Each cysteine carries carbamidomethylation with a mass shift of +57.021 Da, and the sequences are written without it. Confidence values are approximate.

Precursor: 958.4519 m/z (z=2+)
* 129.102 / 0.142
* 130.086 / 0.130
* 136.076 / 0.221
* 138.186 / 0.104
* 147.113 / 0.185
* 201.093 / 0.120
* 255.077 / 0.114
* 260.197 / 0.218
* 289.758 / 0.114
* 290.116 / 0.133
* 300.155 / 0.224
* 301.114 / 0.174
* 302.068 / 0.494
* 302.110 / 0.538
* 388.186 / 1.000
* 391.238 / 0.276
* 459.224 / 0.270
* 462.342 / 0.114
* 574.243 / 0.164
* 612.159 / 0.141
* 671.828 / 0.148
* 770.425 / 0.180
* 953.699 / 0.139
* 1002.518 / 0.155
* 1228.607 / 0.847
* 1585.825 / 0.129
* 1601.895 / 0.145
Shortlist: {"(pyro)-QYLADNPETMHEIMLK": "near certain, 99%"}
Theoretical neutral mass: 1914.8856 Da
Mass error: +1.9 ppm
Share of listed intensity explained: 65%
Cleavages seen: 9 of 15
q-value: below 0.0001
Species: Liquorilactobacillus hordei
Stretches of unproven order: Q1-L3, P7-E8, T9-M10, H11-I13
Ions assigned: y1 147.113, y2 260.197, y3 391.238, y6 770.425, y8 1002.518, y10 1228.607, y11 2+ 671.828, b3 388.186, b4 459.224, b5 574.243, y1-H2O 129.102, y1-NH3 130.086, int(LAD) 300.155, int(ADN) 301.114, imm Y 136.076

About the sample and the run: Recorded for this sample: organism: Liquorilactobacillus hordei; strain: TMW 1.1822; material: whole culture cells; treatment: none (single culture); time: 10 hour; medium: water kefir medium. Digestion was done with trypsin. These are HCD spectra acquired on Q Exactive HF.